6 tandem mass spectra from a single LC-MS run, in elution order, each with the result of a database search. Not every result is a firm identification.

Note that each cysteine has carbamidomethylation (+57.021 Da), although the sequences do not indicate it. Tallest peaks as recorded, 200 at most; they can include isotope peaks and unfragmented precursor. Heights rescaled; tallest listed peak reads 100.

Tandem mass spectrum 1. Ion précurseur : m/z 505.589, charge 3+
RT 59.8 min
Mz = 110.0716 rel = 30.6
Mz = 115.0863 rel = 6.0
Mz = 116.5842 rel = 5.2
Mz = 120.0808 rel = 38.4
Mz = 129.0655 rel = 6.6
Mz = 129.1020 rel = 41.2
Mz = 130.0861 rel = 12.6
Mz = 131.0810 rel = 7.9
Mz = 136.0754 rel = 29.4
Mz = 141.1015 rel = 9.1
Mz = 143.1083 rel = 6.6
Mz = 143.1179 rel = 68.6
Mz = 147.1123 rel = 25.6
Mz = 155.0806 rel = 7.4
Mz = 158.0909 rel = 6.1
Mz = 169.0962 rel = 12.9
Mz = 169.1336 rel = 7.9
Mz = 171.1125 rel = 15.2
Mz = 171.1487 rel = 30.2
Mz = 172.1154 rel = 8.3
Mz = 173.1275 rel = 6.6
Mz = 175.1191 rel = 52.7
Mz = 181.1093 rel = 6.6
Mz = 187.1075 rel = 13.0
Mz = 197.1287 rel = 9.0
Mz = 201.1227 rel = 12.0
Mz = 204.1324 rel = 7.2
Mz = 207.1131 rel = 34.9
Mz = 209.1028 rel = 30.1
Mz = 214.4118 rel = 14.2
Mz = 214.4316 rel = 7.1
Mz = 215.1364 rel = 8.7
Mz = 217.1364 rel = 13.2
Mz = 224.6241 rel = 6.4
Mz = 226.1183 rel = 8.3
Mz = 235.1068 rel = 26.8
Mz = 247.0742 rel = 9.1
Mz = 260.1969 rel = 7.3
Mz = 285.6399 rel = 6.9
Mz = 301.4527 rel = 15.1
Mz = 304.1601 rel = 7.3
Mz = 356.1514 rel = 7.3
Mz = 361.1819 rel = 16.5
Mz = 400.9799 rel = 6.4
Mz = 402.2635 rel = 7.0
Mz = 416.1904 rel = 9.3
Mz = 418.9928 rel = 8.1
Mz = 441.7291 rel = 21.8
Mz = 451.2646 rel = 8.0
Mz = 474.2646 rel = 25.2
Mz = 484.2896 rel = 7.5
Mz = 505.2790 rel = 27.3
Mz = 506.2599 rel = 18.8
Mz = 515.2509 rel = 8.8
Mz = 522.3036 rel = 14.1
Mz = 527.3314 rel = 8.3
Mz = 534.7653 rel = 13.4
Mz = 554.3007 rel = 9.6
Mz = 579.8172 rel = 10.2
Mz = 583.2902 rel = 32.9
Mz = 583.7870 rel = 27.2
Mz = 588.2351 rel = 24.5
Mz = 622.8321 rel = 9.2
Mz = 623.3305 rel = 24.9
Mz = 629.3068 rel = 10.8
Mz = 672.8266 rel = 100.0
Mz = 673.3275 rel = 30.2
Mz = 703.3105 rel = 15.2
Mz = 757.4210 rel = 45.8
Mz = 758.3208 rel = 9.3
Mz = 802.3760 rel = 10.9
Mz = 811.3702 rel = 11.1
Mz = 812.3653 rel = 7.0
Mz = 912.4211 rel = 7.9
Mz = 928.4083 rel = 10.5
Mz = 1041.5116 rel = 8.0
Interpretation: GLSGDRGDP[Oxidation]GLLGER (more likely than not, 70%)
Observed mass: 1513.745 Da
Ions assigned: 175.1191 y1, 304.1601 y2, 361.1819 y3, 474.2646 y4, 757.4210 y7, 629.3068 y12++, 672.8266 y13++, 171.1125 b2, 928.4083 b10, 158.0909 y1-NH3, 143.1179 a2, 416.1904 internal SGDR, 673.3275 y13++ 13C

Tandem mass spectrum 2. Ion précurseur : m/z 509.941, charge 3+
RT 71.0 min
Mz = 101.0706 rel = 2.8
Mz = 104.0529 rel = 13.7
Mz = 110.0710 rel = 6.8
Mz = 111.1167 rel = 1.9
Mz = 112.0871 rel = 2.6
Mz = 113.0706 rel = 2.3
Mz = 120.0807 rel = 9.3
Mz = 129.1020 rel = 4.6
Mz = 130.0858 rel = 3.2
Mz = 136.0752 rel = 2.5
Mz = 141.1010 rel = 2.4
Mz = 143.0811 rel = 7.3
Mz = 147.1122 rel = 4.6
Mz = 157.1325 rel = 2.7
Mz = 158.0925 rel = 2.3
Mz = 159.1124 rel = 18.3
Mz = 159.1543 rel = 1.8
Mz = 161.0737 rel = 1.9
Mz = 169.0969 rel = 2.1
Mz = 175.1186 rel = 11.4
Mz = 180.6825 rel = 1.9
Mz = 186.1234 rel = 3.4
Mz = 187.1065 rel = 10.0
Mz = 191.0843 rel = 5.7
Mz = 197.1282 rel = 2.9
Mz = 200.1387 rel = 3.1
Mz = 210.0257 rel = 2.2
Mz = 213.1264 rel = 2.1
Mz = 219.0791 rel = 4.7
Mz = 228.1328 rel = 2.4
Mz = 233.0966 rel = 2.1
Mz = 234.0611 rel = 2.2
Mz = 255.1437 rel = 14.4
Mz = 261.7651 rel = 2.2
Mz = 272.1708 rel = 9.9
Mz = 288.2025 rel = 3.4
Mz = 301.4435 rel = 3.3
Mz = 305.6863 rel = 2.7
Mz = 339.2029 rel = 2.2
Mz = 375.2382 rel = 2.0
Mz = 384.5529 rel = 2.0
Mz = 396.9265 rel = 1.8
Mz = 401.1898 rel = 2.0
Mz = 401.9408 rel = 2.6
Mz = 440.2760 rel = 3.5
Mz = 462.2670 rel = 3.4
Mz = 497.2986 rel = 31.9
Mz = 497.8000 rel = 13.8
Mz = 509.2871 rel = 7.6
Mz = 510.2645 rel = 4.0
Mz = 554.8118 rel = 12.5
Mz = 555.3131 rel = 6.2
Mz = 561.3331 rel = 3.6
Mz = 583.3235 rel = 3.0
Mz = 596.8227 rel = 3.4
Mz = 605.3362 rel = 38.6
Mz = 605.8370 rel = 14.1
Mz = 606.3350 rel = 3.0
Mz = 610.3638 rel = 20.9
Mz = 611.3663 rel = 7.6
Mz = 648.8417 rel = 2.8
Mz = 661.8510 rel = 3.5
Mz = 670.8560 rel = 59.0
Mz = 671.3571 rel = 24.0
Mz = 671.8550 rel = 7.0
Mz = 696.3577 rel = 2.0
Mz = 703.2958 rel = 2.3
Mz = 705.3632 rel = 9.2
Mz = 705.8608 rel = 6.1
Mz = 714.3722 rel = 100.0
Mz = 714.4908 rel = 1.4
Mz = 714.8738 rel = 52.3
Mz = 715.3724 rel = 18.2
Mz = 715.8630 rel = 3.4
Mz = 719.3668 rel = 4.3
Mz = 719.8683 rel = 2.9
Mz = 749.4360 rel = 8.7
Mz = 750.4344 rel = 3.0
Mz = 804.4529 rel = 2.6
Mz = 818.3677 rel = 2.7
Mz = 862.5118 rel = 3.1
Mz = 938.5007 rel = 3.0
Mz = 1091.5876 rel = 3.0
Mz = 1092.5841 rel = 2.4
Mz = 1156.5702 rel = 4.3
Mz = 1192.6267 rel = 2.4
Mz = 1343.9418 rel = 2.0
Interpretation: VSMTDNIRPLQPR via the M+1 peak (almost certain, 99%)
Monoisotopic mass: 1525.8035 Da
Intensity explained: 79%
Protein's organism: Sus scrofa
Observed mass: 1526.801 Da (M+1 peak)
Ions assigned: 175.1186 y1, 272.1708 y2, 610.3638 y5, 305.6863 y5++, 440.2760 y7++, 497.2986 y8++, 554.8118 y9++, 605.3362 y10++, 670.8560 y11++, 714.3722 y12++, 187.1065 b2, 158.0925 y1-NH3, 255.1437 y2-NH3, 749.4360 y6-NH3, 1091.5876 y9-NH3, 596.8227 y10-NH3++, 661.8510 y11-H2O++, 705.3632 y12-H2O++, 169.0969 b2-H2O, 159.1124 a2, 191.0843 internal SM-CO, 200.1387 internal NI-CO, 219.0791 internal SM, 228.1328 internal NI, 233.0966 internal MT, 339.2029 internal PLQ, 101.0706 imm. Q, 104.0529 imm. M, 112.0871 imm. R-NH3, 497.8000 y8++ 13C, 555.3131 y9++ 13C, 605.8370 y10++ 13C, 606.3350 y10++ 13C2, 611.3663 y5 13C, 671.3571 y11++ 13C, 671.8550 y11++ 13C2, 705.8608 y12-H2O++ 13C, 714.8738 y12++ 13C, 715.3724 y12++ 13C2, 750.4344 y6-NH3 13C, 1092.5841 y9-NH3 13C

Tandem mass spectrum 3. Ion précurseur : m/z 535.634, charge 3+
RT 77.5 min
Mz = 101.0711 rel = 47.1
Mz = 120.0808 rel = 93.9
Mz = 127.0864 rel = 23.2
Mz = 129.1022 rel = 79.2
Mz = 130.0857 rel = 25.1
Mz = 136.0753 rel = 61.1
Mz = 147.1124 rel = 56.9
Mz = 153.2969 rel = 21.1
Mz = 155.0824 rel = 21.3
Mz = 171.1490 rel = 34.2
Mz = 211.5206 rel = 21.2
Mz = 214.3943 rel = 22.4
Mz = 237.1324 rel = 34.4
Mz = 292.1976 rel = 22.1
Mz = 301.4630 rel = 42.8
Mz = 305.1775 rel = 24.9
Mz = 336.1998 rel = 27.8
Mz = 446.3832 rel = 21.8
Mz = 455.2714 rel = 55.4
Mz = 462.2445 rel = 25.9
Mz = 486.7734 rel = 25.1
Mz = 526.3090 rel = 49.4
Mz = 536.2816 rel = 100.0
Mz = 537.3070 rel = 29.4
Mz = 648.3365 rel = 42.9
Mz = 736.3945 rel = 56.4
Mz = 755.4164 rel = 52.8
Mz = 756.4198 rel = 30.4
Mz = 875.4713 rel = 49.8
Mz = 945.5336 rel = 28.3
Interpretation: RGLQATQLAQGLGYK via the M+1 peak (highly likely, 90%)
Monoisotopic mass: 1602.8842 Da
Intensity explained: 50%
Observed mass: 1603.880 Da (M+1 peak)
Ions assigned: 147.1124 y1, 537.3070 y5, 736.3945 y7, 455.2714 b4, 526.3090 b5, 755.4164 b7, 129.1022 y1-H2O, 130.0857 y1-NH3, 648.3365 y6-NH3, 305.1775 b6-H2O++, 101.0711 imm. Q, 136.0753 imm. Y, 756.4198 b7 13C

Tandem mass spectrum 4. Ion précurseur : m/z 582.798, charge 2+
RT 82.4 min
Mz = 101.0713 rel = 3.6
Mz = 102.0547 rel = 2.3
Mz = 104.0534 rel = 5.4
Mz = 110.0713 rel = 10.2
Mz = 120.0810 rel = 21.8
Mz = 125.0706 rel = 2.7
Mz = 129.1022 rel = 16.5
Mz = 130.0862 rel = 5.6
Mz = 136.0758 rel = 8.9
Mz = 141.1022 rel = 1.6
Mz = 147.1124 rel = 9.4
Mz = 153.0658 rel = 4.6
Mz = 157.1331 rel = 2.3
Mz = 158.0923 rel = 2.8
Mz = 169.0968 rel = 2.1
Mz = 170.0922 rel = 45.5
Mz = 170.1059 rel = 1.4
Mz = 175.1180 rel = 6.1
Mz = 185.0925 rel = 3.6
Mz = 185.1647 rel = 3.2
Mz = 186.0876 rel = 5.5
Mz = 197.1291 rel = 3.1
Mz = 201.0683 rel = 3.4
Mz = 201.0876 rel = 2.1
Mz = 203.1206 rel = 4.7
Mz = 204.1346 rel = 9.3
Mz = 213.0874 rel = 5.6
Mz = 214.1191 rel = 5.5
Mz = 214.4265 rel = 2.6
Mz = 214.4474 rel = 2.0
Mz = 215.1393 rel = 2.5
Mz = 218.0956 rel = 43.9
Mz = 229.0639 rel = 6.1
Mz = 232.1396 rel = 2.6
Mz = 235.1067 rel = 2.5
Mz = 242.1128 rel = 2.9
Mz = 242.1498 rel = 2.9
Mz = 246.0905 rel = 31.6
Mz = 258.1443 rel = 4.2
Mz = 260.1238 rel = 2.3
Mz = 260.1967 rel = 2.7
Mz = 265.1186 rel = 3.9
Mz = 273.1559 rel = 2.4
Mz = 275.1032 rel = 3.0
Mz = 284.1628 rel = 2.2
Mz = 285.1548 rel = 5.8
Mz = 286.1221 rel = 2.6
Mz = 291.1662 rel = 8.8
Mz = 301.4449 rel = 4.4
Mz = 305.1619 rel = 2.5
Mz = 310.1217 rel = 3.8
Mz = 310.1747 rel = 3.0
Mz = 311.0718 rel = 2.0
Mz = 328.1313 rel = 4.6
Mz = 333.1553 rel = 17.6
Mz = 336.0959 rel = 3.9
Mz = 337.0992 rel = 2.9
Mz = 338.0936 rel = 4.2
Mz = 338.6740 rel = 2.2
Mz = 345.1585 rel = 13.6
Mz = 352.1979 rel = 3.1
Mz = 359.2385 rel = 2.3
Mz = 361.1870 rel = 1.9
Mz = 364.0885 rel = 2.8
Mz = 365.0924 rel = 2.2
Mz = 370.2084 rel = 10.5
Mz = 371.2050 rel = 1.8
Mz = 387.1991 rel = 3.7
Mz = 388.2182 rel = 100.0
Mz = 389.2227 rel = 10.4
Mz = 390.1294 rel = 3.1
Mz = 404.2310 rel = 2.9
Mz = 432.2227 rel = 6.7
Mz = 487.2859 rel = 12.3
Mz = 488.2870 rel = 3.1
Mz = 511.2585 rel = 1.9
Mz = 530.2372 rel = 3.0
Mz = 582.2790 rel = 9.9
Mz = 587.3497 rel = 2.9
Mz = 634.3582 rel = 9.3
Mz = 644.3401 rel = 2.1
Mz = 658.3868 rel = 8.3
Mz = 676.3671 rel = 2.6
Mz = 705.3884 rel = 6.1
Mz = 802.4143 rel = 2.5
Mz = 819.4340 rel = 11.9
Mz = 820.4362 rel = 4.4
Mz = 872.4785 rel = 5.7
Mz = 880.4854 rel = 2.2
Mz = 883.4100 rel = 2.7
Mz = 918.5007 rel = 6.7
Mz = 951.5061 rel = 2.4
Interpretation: NMVNAFVPSGK via the M+1 peak (almost certain, 99%)
Monoisotopic mass: 1162.5805 Da
Intensity explained: 63%
Observed mass: 1163.581 Da (M+1 peak)
Ions assigned: 147.1124 y1, 204.1346 y2, 291.1662 y3, 388.2182 y4, 487.2859 y5, 634.3582 y6, 705.3884 y7, 819.4340 y8, 918.5007 y9, 246.0905 b2, 345.1585 b3, 530.2372 b5, 129.1022 y1-H2O, 130.0862 y1-NH3, 273.1559 y3-H2O, 370.2084 y4-H2O, 802.4143 y8-NH3, 229.0639 b2-NH3, 328.1313 b3-NH3, 218.0956 a2, 158.0923 internal NA-CO, 185.0925 internal PS, 186.0876 internal NA, 197.1291 internal VP, 214.1191 internal VN, 242.1128 internal PSG, 285.1548 internal VNA, 333.1553 internal NAF, 432.2227 internal VNAF, 104.0534 imm. M, 120.0810 imm. F, 389.2227 y4 13C, 488.2870 y5 13C, 820.4362 y8 13C

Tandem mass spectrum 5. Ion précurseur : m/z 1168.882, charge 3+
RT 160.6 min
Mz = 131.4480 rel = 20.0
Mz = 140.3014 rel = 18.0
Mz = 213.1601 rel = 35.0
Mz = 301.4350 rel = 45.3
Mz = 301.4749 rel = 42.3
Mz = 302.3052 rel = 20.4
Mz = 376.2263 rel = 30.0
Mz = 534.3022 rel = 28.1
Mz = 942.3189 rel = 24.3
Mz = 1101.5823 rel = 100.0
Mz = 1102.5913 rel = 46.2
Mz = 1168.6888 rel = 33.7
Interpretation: LVYVCDPVMGDKWDGEGSMYVPEDLLPVYR via the M+2 peak (about even, 60%)
Observed mass: 3503.624 Da (M+2 peak)
Ions assigned: 534.3022 y4, 1101.5823 y9, 213.1601 b2, 376.2263 b3, 1102.5913 y9 13C

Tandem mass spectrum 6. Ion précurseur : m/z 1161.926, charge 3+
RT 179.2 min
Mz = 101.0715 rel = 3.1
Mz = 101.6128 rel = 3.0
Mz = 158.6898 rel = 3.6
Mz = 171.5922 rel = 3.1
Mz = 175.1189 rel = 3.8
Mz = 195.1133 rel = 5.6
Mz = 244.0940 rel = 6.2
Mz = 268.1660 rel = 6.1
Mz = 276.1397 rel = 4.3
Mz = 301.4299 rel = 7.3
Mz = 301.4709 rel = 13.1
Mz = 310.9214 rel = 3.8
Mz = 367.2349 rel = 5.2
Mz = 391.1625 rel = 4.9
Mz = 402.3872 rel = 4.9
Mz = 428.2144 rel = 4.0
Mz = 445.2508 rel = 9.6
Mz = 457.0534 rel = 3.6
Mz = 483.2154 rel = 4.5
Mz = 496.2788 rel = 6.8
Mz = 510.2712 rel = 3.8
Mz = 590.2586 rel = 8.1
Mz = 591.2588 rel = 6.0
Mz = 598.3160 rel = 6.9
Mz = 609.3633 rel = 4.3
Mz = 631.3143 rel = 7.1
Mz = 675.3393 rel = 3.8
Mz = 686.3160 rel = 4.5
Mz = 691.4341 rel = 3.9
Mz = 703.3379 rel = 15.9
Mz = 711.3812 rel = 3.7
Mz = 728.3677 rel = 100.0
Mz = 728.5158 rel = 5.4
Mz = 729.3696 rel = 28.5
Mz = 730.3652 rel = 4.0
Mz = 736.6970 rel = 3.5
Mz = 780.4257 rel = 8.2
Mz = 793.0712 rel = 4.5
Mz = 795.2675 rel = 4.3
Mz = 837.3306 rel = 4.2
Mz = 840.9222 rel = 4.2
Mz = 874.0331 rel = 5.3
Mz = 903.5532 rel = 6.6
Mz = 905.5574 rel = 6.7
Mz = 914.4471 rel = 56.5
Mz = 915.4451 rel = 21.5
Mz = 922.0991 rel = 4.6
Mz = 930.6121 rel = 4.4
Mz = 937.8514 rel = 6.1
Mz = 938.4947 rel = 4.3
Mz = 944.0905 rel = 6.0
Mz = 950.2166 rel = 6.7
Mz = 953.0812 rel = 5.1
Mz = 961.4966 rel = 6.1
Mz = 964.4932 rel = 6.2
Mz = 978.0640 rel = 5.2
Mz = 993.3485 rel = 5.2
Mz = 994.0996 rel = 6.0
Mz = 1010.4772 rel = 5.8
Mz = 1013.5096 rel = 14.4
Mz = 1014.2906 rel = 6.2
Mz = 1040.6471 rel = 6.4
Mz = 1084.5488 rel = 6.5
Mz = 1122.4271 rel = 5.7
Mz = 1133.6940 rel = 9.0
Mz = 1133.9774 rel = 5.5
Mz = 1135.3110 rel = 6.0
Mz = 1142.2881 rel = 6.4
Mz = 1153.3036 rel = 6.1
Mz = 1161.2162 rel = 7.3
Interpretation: GADFQALPVGSSVAVTPLGVELECAVWPGEAQAR via the M+2 peak (highly likely, 90%)
Monoisotopic mass: 3480.7348 Da
Intensity explained: 56%
Observed mass: 3482.756 Da (M+2 peak)
Ions assigned: 175.1189 y1, 445.2508 y4, 631.3143 y6, 728.3677 y7, 914.4471 y8, 1013.5096 y9, 1084.5488 y10, 244.0940 b3, 391.1625 b4, 590.2586 b6, 703.3379 b7, 686.3160 b7-NH3, 101.0715 a2, 268.1660 internal PLG, 367.2349 internal LPVG, 428.2144 internal PVGSS, 483.2154 internal PGEAQ, 496.2788 internal PLGVE, 609.3633 internal PLGVEL, 591.2588 b6 13C, 729.3696 y7 13C, 915.4451 y8 13C

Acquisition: In terms of species, the sample is from Sus scrofa domesticus. The protease here was trypsin. Acquisition: HCD on Q Exactive HF.